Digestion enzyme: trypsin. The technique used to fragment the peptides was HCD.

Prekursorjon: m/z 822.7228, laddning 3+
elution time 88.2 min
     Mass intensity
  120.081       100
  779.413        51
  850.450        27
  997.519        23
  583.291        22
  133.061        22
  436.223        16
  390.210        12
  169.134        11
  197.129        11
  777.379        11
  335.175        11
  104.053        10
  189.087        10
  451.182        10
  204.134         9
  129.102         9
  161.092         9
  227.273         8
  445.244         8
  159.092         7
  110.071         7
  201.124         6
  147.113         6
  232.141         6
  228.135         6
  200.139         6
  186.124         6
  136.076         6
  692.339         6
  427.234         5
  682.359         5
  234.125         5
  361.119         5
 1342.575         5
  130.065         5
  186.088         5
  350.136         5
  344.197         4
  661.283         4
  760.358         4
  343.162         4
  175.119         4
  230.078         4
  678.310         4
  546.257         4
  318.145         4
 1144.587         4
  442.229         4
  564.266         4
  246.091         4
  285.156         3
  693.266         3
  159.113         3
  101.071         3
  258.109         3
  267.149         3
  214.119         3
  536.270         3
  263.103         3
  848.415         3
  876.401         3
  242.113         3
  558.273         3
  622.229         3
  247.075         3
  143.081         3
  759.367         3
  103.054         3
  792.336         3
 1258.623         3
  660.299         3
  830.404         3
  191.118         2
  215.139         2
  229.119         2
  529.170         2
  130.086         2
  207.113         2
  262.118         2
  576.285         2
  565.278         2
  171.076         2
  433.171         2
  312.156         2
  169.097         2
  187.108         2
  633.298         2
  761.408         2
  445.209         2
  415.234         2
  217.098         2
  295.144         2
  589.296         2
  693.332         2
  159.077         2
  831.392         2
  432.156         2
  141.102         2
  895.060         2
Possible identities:
* TSFDLNVANMDNFFAPVFTMGK | near certain
Theoretical neutral mass: 2465.1396 Da
Specificity: one end was not made by the enzyme
Order not shown by the fragments: T1-S2, F3-D4, N9-D11
Ion assignments: 104.05 -> imm(M); 120.08 -> imm(F); 129.10 -> y1-H2O; 130.09 -> y1-NH3; 141.10 -> int(AP-CO); 147.11 -> y1; 161.09 -> a2; 169.10 -> int(AP); 169.13 -> int(PV-CO); 171.08 -> b2-H2O; 186.09 -> int(AN); 186.12 -> y2-H2O; 187.11 -> y2-NH3; 189.09 -> b2; 197.13 -> int(PV); 200.14 -> int(LN-CO); 201.12 -> int(DL-CO); 204.13 -> y2; 214.12 -> int(NV); 228.14 -> int(LN); 229.12 -> int(DL); 230.08 -> int(DN); 234.13 -> int(NF-CO); 246.09 -> int(NM); 247.08 -> int(MD); 262.12 -> int(NF); 263.10 -> int(FD); 267.15 -> int(FF-CO); 285.16 -> int(NVA); 295.14 -> int(FF); 318.15 -> b3-H2O; 335.18 -> y3; 343.16 -> int(DLN); 344.20 -> int(PVF); 350.14 -> int(SFD); 361.12 -> int(NMD); 390.21 -> y7++; 415.23 -> int(FAPV); 432.16 -> int(ANMD); 433.17 -> b4-H2O; 436.22 -> y4; 442.23 -> int(DLNV); 445.24 -> int(PVFT); 451.18 -> b4; 536.27 -> a5; 546.26 -> b5-H2O; 564.27 -> b5; 565.28 -> y5-H2O; 576.29 -> int(PVFTM); 583.29 -> y5; 660.30 -> b6-H2O; 661.28 -> b6-NH3; 678.31 -> b6; 682.36 -> y6; 759.37 -> b7-H2O; 760.36 -> b7-NH3; 761.41 -> y7-H2O; 777.38 -> b7; 779.41 -> y7; 830.40 -> b8-H2O; 831.39 -> b8-NH3; 848.42 -> b8; 850.45 -> y8; 997.52 -> y9; 1144.59 -> y10; 1258.62 -> y11